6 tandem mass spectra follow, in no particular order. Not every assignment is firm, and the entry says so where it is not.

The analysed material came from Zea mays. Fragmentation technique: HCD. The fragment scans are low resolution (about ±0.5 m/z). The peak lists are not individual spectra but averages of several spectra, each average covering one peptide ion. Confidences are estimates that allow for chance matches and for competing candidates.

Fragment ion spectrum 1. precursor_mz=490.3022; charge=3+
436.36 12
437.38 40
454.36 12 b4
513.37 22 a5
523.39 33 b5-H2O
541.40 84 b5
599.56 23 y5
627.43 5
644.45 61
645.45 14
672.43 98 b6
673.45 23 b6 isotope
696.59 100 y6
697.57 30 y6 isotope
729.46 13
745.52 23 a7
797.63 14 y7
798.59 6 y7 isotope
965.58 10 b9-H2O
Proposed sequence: RPLSSMTPLIILK, 0.90
Backbone bonds with an ion: 5 of 12

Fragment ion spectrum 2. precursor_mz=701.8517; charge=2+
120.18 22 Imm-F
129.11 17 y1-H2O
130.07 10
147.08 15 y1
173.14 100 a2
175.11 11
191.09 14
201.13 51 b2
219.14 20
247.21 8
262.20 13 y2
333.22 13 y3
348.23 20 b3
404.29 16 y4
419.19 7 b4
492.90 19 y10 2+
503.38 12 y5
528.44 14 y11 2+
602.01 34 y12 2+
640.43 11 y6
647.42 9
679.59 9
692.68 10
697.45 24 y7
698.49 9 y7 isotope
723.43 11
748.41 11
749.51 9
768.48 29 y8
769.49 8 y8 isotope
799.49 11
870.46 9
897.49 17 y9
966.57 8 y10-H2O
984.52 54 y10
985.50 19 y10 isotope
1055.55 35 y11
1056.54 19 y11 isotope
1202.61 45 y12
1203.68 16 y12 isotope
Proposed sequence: TVFASEAGHVAADK, 0.99
Backbone bonds with an ion: 12 of 13

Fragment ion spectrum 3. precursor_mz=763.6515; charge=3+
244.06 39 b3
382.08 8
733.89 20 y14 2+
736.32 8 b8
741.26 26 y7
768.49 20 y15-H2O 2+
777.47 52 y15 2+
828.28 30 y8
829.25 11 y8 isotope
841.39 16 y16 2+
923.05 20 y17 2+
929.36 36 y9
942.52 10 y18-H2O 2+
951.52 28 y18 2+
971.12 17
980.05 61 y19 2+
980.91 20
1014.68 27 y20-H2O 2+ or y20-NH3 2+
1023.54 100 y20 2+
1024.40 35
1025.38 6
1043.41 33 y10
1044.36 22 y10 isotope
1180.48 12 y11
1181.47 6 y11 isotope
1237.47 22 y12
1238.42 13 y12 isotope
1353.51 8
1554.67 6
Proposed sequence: SGVSGGYQSNN(deam)GHNTSSGSYDGR, 0.70 / SGVSGGYQSNNGHN(deam)TSSGSYDGR, 0.15 / SGVSGGYQSN(deam)NGHNTSSGSYDGR, 0.10

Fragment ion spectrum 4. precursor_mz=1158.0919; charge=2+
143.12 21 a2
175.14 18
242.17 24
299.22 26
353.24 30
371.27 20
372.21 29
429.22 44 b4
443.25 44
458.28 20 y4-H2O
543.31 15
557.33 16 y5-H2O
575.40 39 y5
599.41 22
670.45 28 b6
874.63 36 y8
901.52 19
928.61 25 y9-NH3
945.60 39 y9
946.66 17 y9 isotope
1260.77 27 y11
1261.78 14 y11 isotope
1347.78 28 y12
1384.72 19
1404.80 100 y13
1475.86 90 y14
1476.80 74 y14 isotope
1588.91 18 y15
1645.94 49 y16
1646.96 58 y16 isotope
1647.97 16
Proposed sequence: VAEELQGLAGSEWAEGLVETVK, 0.90
Backbone bonds with an ion: 10 of 21

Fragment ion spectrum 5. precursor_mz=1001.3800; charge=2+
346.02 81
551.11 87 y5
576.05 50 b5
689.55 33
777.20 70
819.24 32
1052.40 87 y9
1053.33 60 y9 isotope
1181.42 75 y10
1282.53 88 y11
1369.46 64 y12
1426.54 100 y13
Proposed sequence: TESEEGSTEEEQDDDSSK, 0.90
Backbone bonds with an ion: 6 of 17

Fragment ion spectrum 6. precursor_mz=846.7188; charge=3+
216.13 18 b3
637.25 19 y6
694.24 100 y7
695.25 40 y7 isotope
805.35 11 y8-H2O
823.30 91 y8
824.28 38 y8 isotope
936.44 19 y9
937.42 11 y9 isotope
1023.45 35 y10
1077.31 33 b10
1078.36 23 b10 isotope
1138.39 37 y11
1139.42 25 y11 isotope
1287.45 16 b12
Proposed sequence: SGAFGSYDYEPLLDSLEGNSGFGR, 0.90
Backbone bonds with an ion: 9 of 23